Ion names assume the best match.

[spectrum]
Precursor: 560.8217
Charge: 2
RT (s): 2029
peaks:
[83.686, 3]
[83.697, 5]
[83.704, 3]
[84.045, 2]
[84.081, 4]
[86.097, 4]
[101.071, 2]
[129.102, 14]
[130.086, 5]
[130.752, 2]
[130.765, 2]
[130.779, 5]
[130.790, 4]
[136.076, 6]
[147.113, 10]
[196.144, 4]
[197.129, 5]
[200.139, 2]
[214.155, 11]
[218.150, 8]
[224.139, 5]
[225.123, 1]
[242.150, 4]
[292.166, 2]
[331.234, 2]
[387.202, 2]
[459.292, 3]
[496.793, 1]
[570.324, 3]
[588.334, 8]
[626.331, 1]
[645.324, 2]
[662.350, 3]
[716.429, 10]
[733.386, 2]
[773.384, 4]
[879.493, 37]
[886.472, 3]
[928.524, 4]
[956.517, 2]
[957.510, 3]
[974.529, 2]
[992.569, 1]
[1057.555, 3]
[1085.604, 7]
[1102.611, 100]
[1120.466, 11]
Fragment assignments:
y1: 147.11
y2: 218.15
y3: 331.23
y4: 459.29
y5: 588.33
y6: 716.43
y7: 879.49
y8: 992.57
y8^2: 496.79
b2: 242.15
b5: 662.35
b8: 974.53
y1-H2O: 129.10
y1-NH3: 130.09
y2-H2O: 200.14
y5-H2O: 570.32
b2-H2O: 224.14
b2-NH3: 225.12
b3-H2O: 387.20
b5-NH3: 645.32
b6-NH3: 773.38
b7-NH3: 886.47
b8-H2O: 956.52
b8-NH3: 957.51
a1: 101.07
a2: 214.16
int. YK: 292.17
imm. E-H2O: 84.05
imm. K-NH3: 84.08
imm. L/I: 86.10
imm. Y: 136.08
Best candidate: QLYKEQLAK
Posterior probability: 99%
Calculated mass: 1119.6288 Da | Precursor error: +0.0 ppm | Intensity explained: 51% | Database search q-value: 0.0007 | Protein match: Myosin-9 (MYH9, P35579) | Position in protein: 648-656

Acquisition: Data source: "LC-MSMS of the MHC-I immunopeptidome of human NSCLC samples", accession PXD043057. Organism: Homo sapiens. Conditions of this sample: material: lung tumor tissue; clinical group: non-small cell lung carcinoma; extract: MHC class I immunoprecipitation (W6/32), eluted peptides. Data were acquired on peptides that had not been treated with a protease. MS/MS acquired on orbitrap.